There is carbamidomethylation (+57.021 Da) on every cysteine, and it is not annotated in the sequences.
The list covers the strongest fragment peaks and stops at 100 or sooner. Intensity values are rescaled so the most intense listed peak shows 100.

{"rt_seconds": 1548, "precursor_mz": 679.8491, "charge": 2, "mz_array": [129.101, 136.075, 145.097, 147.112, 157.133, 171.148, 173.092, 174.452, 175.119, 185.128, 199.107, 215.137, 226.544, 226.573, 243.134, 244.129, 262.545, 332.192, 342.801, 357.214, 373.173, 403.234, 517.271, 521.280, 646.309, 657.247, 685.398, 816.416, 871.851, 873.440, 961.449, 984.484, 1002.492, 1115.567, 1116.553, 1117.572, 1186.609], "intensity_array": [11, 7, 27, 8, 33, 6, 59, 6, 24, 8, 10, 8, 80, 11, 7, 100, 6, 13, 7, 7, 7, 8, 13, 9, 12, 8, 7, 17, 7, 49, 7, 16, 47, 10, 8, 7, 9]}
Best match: TAAIEGGIENANAK [99%]
PTMs: none; Elemental formula: C56H95N17O22; Calculated monoisotopic mass: 1357.6838 Da; Precursor mass error: -0.1 ppm; Matched intensity: 66%; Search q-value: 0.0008; Observed mass: 1357.684 Da; Stretches of unproven order: T1-A2, G7-I8, N12-A13
Annotated peaks: 129.101 -> y1-H2O+, 145.097 -> a2+, 147.112 -> y1+, 157.133 -> int. AI-CO, 173.092 -> b2+, 185.128 -> int. AI, 215.137 -> int. IE-CO, 243.134 -> int. IE, 244.129 -> b3+, 332.192 -> y3+, 357.214 -> b4+, 403.234 -> y4+, 517.271 -> y5+, 646.309 -> y6+, 816.416 -> y8+, 873.440 -> y9+, 1002.492 -> y10+, 1115.567 -> y11+, 1186.609 -> y12+

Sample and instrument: Sample details: material: tomb wall material. Digestion protease: trypsin. Analysis was carried out on Orbitrap Exploris 480.